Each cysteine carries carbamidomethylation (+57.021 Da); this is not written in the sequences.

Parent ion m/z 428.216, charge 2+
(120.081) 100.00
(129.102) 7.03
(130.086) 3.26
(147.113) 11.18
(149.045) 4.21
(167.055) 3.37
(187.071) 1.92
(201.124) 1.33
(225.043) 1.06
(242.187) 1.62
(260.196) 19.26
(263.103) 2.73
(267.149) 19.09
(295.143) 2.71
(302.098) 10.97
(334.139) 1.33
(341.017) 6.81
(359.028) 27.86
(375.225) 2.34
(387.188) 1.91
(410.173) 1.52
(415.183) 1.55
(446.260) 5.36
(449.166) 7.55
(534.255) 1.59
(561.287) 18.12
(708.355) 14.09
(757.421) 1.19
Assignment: FFDADIK - 0.99
Elemental formula: C41H58N8O12 | Calculated mass: 854.4174 Da | Cleavages seen: 6 of 6 | From protein: Serpin peptidase inhibitor, clade A (alpha-1 antiproteinase, antitrypsin), member 10b (serpina10b, A0A8C4EM21) | Residues: 170-176 | Organism: Dicentrarchus labrax | Residues whose order the peaks leave open: none
What each peak is:
(120.081) 100.00 F immonium
(129.102) 7.03 y1-H2O
(130.086) 3.26 y1-NH3
(147.113) 11.18 y1
(149.045) 4.21 unassigned
(167.055) 3.37 unassigned
(187.071) 1.92 internal DA
(201.124) 1.33 unassigned
(225.043) 1.06 unassigned
(242.187) 1.62 y2-H2O
(260.196) 19.26 y2
(263.103) 2.73 internal FD
(267.149) 19.09 a2
(295.143) 2.71 b2
(302.098) 10.97 internal DAD
(334.139) 1.33 internal FDA
(341.017) 6.81 unassigned
(359.028) 27.86 unassigned
(375.225) 2.34 y3
(387.188) 1.91 unassigned
(410.173) 1.52 b3
(415.183) 1.55 internal DADI
(446.260) 5.36 y4
(449.166) 7.55 internal FDAD
(534.255) 1.59 unassigned
(561.287) 18.12 y5
(708.355) 14.09 y6
(757.421) 1.19 unassigned

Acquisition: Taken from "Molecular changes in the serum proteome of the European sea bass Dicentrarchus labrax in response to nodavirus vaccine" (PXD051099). Organism of origin: Dicentrarchus labrax. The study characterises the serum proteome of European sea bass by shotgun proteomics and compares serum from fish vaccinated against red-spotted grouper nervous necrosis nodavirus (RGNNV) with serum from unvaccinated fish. Sample details: material: blood serum. Cleavage enzyme: trypsin. Measurements were performed with Orbitrap Exploris 480 as the instrument.